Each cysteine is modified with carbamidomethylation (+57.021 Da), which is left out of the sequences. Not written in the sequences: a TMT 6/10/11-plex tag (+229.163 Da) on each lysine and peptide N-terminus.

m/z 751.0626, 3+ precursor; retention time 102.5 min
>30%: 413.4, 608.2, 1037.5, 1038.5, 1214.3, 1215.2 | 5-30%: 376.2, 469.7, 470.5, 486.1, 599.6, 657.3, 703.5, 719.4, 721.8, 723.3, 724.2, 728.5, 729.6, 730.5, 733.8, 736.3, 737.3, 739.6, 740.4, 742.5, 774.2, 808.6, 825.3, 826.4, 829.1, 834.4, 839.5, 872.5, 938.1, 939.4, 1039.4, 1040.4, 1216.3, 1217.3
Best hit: SPPQEGLVPSSALCISHSR (0.90)
Formula: C93[13C]4H160N27[15N]O31S | Precursor error: +1.3 ppm | Intensity explained: 47% | Bonds covered: 6 of 18 | Species: Mus musculus | Observed mass: 2250.166 Da | Residues the ladder does not order: S1-E5, P9-A12, L13-I15, S16-R19
Marked peaks: y4 (486.1) | y7 (872.5) | y11 (1214.3) | y11²⁺ (608.2) | y12²⁺ (657.3) | y14²⁺ (742.5) | b6 (825.3) | b6²⁺ (413.4) | b7²⁺ (469.7) | b8 (1037.5) | b6 isotope (826.4)

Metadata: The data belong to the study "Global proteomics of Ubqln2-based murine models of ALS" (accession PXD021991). Species listed for the study: Homo sapiens and Mus musculus. Sample details: material: hippocampus; tmt channels: Ubqln2 knockout and wild type littermates mixed; method: TMT10-plex SPS-MS3, Orbitrap Fusion; fraction: 5. Cleaved with trypsin. Ion dissociation was performed by CID. Fragment tolerance: 0.5 m/z.